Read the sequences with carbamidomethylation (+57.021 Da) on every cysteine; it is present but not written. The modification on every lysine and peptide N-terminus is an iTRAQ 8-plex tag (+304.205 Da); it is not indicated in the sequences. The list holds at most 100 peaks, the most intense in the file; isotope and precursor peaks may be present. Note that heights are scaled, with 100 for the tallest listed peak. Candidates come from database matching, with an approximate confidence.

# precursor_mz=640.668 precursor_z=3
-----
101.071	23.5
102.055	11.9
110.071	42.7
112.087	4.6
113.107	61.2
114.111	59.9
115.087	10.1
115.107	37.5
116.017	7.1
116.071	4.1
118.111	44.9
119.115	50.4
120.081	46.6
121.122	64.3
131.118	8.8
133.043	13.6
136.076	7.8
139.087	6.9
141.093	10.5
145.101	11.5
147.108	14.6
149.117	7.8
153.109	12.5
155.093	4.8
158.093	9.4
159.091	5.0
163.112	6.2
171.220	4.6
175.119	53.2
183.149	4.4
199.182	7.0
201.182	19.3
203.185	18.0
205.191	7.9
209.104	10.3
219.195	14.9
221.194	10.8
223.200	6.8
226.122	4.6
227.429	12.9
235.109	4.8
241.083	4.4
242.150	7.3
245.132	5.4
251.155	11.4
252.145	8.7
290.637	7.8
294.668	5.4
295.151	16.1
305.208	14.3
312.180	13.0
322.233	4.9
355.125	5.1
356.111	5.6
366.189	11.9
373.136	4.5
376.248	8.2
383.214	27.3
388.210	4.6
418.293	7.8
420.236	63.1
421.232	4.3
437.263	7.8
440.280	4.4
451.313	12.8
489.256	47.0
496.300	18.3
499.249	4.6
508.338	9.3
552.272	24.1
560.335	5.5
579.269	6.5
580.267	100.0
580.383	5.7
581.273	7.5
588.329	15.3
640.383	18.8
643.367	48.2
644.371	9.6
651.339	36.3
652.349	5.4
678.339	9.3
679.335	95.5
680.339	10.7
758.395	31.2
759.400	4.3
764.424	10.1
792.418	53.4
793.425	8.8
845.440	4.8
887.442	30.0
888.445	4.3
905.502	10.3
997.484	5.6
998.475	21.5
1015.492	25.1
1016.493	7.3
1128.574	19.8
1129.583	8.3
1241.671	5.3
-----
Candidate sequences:
* DCVLLQEDFLAHR [0.99]
Chemical formula: C77[13C]7H134N23[15N]O25S; Share of listed intensity explained: 70%; Cleavages seen: 12 of 12; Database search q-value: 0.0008
Peak assignments:
* 101.07 = Q immonium
* 102.06 = E immonium
* 110.07 = H immonium
* 112.09 = R-NH3 immonium
* 113.11 = reporter ion
* 114.11 = reporter ion
* 115.11 = reporter ion
* 118.11 = reporter ion
* 119.12 = reporter ion
* 121.12 = reporter ion
* 133.04 = C(cam) immonium
* 158.09 = y1-NH3
* 175.12 = y1
* 209.10 = int(AH)
* 242.15 = int(LQ)
* 295.15 = y2-NH3
* 312.18 = y2
* 355.13 = int(QED-H2O)
* 366.19 = y3-NH3
* 373.14 = int(QED)
* 383.21 = y3
* 420.24 = b1
* 496.30 = y4
* 499.25 = y8-H2O++
* 552.27 = a2
* 580.27 = b2
* 581.27 = b2 iso1
* 643.37 = y5
* 644.37 = y5 iso1
* 651.34 = a3
* 679.34 = b3
* 680.34 = b3 iso1
* 758.40 = y6
* 759.40 = y6 iso1
* 764.42 = a4
* 792.42 = b4
* 793.43 = b4 iso1
* 887.44 = y7
* 888.45 = y7 iso1
* 905.50 = b5
* 997.48 = y8-H2O
* 998.48 = y8-NH3
* 1015.49 = y8
* 1016.49 = y8 iso1
* 1128.57 = y9
* 1129.58 = y9 iso1
* 1241.67 = y10

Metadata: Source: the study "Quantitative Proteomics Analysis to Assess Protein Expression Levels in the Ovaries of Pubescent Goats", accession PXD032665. Organism(s): Capra hircus. Recorded for this sample: strain: Anhui white goat; material: ovary; itraq mix: prepubertal and pubertal ovaries. Proteins were proteolysed with trypsin. These spectra were measured on Q Exactive HF.